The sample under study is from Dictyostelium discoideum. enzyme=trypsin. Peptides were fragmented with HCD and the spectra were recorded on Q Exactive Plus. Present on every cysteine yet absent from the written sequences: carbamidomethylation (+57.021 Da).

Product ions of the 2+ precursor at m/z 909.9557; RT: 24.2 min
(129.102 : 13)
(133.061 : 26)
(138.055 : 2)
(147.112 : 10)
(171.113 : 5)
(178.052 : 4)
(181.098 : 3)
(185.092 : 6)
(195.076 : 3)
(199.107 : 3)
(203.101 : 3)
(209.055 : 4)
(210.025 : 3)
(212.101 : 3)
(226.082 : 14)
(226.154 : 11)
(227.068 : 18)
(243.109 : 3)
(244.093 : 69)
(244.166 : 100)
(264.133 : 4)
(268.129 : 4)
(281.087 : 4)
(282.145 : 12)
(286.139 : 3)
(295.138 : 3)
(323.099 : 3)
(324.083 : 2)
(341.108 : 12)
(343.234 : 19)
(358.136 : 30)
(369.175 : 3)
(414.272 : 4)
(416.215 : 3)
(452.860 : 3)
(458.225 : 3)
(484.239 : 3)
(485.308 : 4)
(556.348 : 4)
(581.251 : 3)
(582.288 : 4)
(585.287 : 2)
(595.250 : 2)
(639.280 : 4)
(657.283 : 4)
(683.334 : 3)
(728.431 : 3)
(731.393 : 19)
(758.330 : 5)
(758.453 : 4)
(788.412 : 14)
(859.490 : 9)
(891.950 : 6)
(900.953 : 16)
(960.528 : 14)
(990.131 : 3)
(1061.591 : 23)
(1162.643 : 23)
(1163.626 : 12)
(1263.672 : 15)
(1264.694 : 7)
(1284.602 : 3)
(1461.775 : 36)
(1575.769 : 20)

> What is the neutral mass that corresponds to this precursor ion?
Result 1817.897 Da; calc: (m/z − 1.00728) × 2.

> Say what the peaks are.
mz,ion
147.112,y1
244.166,y2
343.234,y3
414.272,y4
485.308,y5
556.348,y6
758.453,y8
859.490,y9
960.528,y10
1061.591,y11
1162.643,y12
1263.672,y13
1461.775,y15
731.393,y15^2
788.412,y16^2
244.093,b2
358.136,b3
657.283,b6
758.330,b7
1575.769,b16
129.102,y1-H2O
226.154,y2-H2O
226.082,b2-H2O
227.068,b2-NH3
341.108,b3-NH3
639.280,b6-H2O
900.953,prec-H2O^2
171.113,int(AV)
181.098,int(PT-H2O)
185.092,int(TT-H2O)
199.107,int(PT)
203.101,int(TT)
212.101,int(NP)
243.109,int(QN)

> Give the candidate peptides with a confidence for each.
DQNPTTTTTTTTAAAVPK
Confidence in the match: 99%

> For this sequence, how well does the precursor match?
The mass error is -2.1 ppm, as the calculated m/z is 909.9576.

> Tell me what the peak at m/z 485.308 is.
For m/z 485.308, the assignment is y5: the last 5 residues (AAVPK), charge 1+.

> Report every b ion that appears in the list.
b2, b3, b6, b7 and b16.

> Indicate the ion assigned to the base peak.
The ion y2 accounts for m/z 244.166: the last 2 residues (PK), charge 1+.